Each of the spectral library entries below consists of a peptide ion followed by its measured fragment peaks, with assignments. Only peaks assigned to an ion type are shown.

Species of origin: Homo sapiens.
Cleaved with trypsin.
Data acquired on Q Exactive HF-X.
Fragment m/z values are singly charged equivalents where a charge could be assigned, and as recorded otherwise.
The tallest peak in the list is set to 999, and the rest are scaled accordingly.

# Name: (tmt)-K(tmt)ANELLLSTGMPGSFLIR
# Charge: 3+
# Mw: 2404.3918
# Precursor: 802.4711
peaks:
120.081 : 89 [immonium F],
175.120 : 182 [y1],
230.171 : 211 [intact tag],
242.114 : 41 [int. PGS],
389.183 : 45 [int. PGSF],
502.268 : 54 [int. PGSFL],
587.430 : 48 [b1],
658.467 : 32 [b2],
692.411 : 49 [y6],
744.515 : 35 [a3],
772.438 : 44 [y7-NH3],
772.511 : 130 [b3],
789.464 : 339 [y7],
873.558 : 426 [a4],
901.553 : 999 [b4],
920.506 : 37 [y8],
977.527 : 143 [y9],
986.643 : 298 [a5],
1014.638 : 975 [b5],
1078.575 : 117 [y10],
1099.727 : 148 [a6],
1127.723 : 737 [b6],
1165.607 : 267 [y11],
1240.807 : 232 [b7],
1278.691 : 155 [y12],
1309.828 : 86 [b8-H2O],
1327.840 : 74 [b8],
1391.774 : 69 [y13],
1410.876 : 41 [b9-H2O],
1467.899 : 64 [b10-H2O],
1485.911 : 50 [b10]
Reliability: 99%

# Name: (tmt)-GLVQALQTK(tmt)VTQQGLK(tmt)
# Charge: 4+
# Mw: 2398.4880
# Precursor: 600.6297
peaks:
101.071 : 333 [immonium Q],
230.114 : 58 [int. QT],
230.171 : 842 [intact tag],
287.193 : 65 [b1],
372.282 : 83 [a2],
376.277 : 635 [y1],
400.277 : 397 [b2],
441.304 : 62 [int. TK(tmt)-H2O],
459.314 : 65 [int. TK(tmt)],
471.351 : 70 [a3],
489.361 : 166 [y2],
499.346 : 668 [b3],
546.383 : 463 [y3],
558.381 : 66 [int. TK(tmt)V],
627.405 : 999 [b4],
656.432 : 82 [y4-H2O],
657.414 : 86 [y4-NH3],
670.448 : 90 [a5],
674.443 : 171 [y4],
698.442 : 678 [b5],
786.484 : 126 [y10-NH3^2],
802.502 : 63 [y5],
811.526 : 115 [b6],
903.550 : 90 [y6],
1359.877 : 92 [y8],
1397.888 : 330 [b9],
1460.930 : 200 [y9],
1496.957 : 61 [b10],
1588.984 : 239 [y10]
Reliability: 99%